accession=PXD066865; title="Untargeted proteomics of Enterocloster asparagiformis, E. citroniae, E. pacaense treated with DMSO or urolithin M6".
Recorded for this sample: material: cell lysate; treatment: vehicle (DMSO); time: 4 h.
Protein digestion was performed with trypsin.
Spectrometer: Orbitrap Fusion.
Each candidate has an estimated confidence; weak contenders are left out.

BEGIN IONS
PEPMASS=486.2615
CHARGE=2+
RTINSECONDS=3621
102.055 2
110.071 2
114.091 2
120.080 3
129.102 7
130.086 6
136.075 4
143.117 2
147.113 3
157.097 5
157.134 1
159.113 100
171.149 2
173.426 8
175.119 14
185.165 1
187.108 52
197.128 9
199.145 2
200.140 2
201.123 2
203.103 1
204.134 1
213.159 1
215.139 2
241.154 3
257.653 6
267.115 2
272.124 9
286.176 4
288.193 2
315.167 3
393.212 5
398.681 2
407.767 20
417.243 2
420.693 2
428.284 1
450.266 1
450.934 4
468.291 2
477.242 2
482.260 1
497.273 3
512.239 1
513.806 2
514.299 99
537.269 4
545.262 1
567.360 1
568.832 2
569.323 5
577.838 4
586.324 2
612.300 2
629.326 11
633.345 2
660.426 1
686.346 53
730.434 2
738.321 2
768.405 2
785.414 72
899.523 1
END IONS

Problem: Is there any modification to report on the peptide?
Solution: No reportable modification.

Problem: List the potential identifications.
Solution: SVVGDPIER (0.99)

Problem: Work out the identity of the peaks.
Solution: 175.119 is y1 | 417.243 is y3 | 514.299 is y4 | 257.653 is y4 2+ | 629.326 is y5 | 315.167 is y5 2+ | 686.346 is y6 | 785.414 is y7 | 393.212 is y7 2+ | 187.108 is b2 | 286.176 is b3 | 497.273 is y4-NH3 | 612.300 is y5-NH3 | 537.269 is b6-H2O | 159.113 is a2 | 129.102 is internal VG-CO | 157.097 is internal VG | 171.149 is internal VV-CO | 199.145 is internal VV | 272.124 is internal VGD | 102.055 is E immonium

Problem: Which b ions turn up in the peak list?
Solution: b2 and b3.